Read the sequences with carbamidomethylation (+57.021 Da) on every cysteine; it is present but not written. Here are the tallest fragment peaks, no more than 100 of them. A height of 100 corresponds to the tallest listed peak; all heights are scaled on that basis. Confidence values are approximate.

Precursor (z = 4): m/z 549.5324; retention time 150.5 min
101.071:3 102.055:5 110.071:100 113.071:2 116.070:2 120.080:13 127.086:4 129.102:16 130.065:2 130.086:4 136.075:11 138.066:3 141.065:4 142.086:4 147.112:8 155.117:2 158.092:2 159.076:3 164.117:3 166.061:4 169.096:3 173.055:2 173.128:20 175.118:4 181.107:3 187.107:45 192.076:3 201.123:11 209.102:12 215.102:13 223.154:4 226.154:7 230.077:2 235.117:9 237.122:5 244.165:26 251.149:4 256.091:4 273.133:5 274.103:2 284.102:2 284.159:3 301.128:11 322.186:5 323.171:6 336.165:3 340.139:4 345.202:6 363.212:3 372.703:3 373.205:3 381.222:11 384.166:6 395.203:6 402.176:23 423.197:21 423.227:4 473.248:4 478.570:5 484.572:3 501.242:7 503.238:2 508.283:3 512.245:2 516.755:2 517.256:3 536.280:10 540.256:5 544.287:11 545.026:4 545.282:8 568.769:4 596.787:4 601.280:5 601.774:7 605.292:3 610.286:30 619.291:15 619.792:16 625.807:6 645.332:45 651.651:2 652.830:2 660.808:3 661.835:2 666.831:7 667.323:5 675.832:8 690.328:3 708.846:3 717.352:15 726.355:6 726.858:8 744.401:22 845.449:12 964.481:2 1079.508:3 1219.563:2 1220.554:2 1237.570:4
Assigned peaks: 147.11 y1; 244.17 y2; 381.22 y3; 544.29 y4; 645.33 y5; 323.17 y5++; 744.40 y6; 372.70 y6++; 845.45 y7; 423.23 y7++; 215.10 b2; 423.20 b4; 536.28 b5; 964.48 b9; 1079.51 b10; 540.26 b10++; 568.77 b11++; 1237.57 b12; 619.29 b12++; 675.83 b13++; 726.36 b14++; 484.57 b14+++; 129.10 y1-H2O; 130.09 y1-NH3; 226.15 y2-H2O; 363.21 y3-H2O; 1219.56 b12-H2O; 1220.55 b12-NH3; 610.29 b12-H2O++; 666.83 b13-H2O++; 667.32 b13-NH3++; 717.35 b14-H2O++; 187.11 a2; 395.20 a4; 508.28 a5; 545.03 parent-H2O++++; 141.07 int GT-H2O; 159.08 int GT; 173.06 int DG; 173.13 int TV-CO; 181.11 int AH-CO; 201.12 int TV; 209.10 int AH; 223.15 int HI-CO; 230.08 int DN; 235.12 int HP; 251.15 int HI; 256.09 int DGT-H2O; 273.13 int YH-CO; 274.10 int DGT; 301.13 int YH; 322.19 int AHI; 373.21 int GTIT; 384.17 int TYH-H2O; 402.18 int TYH; 501.24 int VTYH; 110.07 H immonium; 136.08 Y immonium; 545.28 parent-H2O++++ isotope; 619.79 b12++ isotope; 726.86 b14++ isotope
ID: DVAHIKDNADGTITVTYHPK
Posterior probability: 99%
Molecular formula: C96H151N27O32 | Error: -0.6 ppm | Bonds covered: 14 of 19 | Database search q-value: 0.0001 | Precursor neutral mass: 2194.100 Da | Order taken from the database: D1-V2, A3-H4, K6-A9

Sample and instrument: The biological material was derived from Brugia malayi. The sample: material: whole worms; time: adult male; treatment: PNGase F deglycosylation in 18O water; extract: total tryptic peptides (no enrichment). The enzyme used for digestion was trypsin. Instrument: Q Exactive.